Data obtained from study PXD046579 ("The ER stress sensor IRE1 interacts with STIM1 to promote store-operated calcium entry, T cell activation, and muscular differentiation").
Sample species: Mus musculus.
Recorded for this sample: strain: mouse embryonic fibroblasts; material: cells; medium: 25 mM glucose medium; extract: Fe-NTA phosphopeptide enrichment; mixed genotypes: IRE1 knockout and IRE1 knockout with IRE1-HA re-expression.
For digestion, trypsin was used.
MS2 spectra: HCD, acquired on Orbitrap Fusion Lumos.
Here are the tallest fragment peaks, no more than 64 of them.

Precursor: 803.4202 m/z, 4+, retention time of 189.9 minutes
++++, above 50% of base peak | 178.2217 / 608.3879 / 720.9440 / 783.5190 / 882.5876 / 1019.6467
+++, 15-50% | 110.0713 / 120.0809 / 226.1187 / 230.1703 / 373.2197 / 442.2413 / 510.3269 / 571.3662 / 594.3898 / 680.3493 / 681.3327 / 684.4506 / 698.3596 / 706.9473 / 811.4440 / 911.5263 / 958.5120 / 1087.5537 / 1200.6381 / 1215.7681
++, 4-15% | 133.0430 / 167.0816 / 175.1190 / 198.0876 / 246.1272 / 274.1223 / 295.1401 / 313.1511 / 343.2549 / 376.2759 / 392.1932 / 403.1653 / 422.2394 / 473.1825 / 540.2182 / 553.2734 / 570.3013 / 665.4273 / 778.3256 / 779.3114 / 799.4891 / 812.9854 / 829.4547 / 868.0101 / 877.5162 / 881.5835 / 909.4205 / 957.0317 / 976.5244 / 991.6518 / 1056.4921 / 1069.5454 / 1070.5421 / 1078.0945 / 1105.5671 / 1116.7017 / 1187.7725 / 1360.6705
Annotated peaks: 175.1190 -> y1 +R, 373.2197 -> y3 +PT, 540.2182 -> y4 +S(ph), 909.4205 -> y7 +IQQ, 1056.4921 -> y8 +F, 343.2549 -> b1 +(tmt)-L, 571.3662 -> b3 +LD, 684.4506 -> b4 +L, 783.5190 -> b5 +V, 882.5876 -> b6 +V, 1019.6467 -> b7 +H, 510.3269 -> b7²⁺, 1116.7017 -> b8 +P, 1215.7681 -> b9 +V, 608.3879 -> b9²⁺, 720.9440 -> b11²⁺ +PQ, 812.9854 -> b13²⁺ +PS, 957.0317 -> b15²⁺ +QC(cam), 1078.0945 -> b17²⁺ +LE, 442.2413 -> y4-H3PO4, 570.3013 -> y5-H3PO4, 698.3596 -> y6-H3PO4, 778.3256 -> y6-H2O, 779.3114 -> y6-NH3, 811.4440 -> y7-H3PO4, 958.5120 -> y8-H3PO4, 1087.5537 -> y9-H3PO4, 1200.6381 -> y10-H3PO4, 1360.6705 -> y11-H3PO4, 868.0101 -> b14-H2O²⁺, 991.6518 -> a7, 1187.7725 -> a9, 226.1187 -> int. PQ, 246.1272 -> int. C(cam)L-CO, 274.1223 -> int. C(cam)L, 295.1401 -> int. QPS-H2O, 313.1511 -> int. QPS, 403.1653 -> int. C(cam)LE, 422.2394 -> int. PVPQ, 473.1825 -> int. PSQC(cam), 110.0713 -> imm(H), 120.0809 -> imm(F), 133.0430 -> imm(C(cam)), 230.1703 -> whole tag
First choice: (tmt)-LLDLVVHPVPQPSQC(cam)LEFIQQS(ph)PTR - secure
Chemical formula: C138[13C]4H230N36[15N]O43PS | Calculated monoisotopic mass: 3209.6511 Da | Precursor error: +0.2 ppm | Explained intensity: 79% | Backbone bonds with an ion: 16 of 24 | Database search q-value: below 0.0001 | Protein's organism: Mus musculus